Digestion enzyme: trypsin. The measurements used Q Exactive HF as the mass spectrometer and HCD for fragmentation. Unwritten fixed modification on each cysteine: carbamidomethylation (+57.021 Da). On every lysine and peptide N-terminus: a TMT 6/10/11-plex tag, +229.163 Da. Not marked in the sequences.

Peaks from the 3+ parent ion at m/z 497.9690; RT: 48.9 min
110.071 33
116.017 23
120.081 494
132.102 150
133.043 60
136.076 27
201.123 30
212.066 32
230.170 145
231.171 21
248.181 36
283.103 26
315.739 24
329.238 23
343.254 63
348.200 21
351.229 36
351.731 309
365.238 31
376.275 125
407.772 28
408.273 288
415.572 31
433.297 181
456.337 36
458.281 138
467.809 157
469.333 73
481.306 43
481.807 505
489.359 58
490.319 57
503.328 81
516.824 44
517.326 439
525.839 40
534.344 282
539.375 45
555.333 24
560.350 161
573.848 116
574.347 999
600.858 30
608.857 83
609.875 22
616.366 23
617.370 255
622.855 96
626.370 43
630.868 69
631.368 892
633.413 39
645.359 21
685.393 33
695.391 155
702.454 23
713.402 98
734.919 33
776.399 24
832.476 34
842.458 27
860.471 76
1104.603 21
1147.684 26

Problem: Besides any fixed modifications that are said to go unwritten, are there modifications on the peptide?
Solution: The answer is no.

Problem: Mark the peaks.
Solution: 132.102 is y1 +L, 231.171 is y2 +V, 702.454 is b2 +KD, 351.731 is b2++, 408.273 is b3++ +L, 481.807 is b4++ +F, 517.326 is b5++ +A, 1147.684 is b6 +N, 574.347 is b6++, 631.368 is b7++ +N, 622.855 is b7-NH3++, 120.081 is immonium F, 230.170 is tag ion

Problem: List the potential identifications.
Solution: KDLFANNVL (very strong, 99%)